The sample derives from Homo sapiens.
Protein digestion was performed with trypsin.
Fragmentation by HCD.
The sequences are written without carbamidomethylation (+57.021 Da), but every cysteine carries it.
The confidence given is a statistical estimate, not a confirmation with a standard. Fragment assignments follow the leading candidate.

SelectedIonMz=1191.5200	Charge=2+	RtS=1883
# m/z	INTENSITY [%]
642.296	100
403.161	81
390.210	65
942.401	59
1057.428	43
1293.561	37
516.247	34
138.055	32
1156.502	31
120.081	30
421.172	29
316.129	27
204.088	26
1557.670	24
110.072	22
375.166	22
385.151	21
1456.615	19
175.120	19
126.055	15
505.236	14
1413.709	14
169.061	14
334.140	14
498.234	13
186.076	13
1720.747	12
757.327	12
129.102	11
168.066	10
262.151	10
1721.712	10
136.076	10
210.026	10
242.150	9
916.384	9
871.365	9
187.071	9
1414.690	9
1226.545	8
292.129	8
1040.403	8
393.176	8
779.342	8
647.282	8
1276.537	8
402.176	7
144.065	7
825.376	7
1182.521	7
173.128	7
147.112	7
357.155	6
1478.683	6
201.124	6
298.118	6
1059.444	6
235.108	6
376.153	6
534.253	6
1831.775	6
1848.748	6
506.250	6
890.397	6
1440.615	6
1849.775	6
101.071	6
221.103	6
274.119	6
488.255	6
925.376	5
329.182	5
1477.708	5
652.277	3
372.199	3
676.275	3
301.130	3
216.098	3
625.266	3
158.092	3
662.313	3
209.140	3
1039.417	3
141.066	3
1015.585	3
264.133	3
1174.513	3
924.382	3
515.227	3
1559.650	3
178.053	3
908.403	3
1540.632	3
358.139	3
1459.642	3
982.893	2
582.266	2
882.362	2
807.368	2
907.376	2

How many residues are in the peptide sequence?
20 amino acid residues.

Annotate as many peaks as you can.
y5+ at 642.30; b4-H2O+ at 403.16; y3+ at 390.21; y8+ at 942.40; y9+ at 1057.43; y11+ at 1293.56; b5-H2O+ at 516.25; y10+ at 1156.50; imm. F at 120.08; b4+ at 421.17; b3-H2O+ at 316.13; y13+ at 1557.67; imm. H at 110.07; y12+ at 1456.62; y1+ at 175.12; y4+ at 505.24; b2-H2O+ at 169.06; b3+ at 334.14; y14+ at 1720.75; y6+ at 757.33; y2+ at 262.15; imm. Y at 136.08; internal-IQ at 242.15; y15-NH3++ at 916.38; y7+ at 871.37; b2+ at 187.07; b10+ at 1226.55; internal-QY at 292.13; y9-NH3+ at 1040.40; a4+ at 393.18; y13++ at 779.34; y11++ at 647.28; y11-NH3+ at 1276.54; internal-TYH at 402.18; b7+ at 825.38; precursor-H2O++ at 1182.52; internal-SI-CO at 173.13; internal-SI at 201.12; internal-SF at 235.11; b5+ at 534.25; y15-NH3+ at 1831.78; imm. Q at 101.07; y8-NH3+ at 925.38; internal-SIQ at 329.18; y3-H2O+ at 372.20; internal-YH at 301.13; internal-QS at 216.10; y5-NH3+ at 625.27; y1-NH3+ at 158.09; b6+ at 662.31; y9-H2O+ at 1039.42; internal-QY-CO at 264.13; y8-H2O+ at 924.38; internal-YHVD at 515.23; b8-H2O+ at 908.40; y13-NH3+ at 1540.63; b7-H2O+ at 807.37

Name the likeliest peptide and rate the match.
(ac)-GSFSIQYTYHVDANDHDQSR (0.99)

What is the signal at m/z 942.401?
The ion y8+ accounts for m/z 942.401: the last 8 residues (ANDHDQSR), charge 1+.

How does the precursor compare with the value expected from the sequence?
Since the calculated m/z is 1191.5227, the error works out to -2.3 ppm.

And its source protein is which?
Semenogelin-1 (SEMG1, P04279), residues 61 to 80.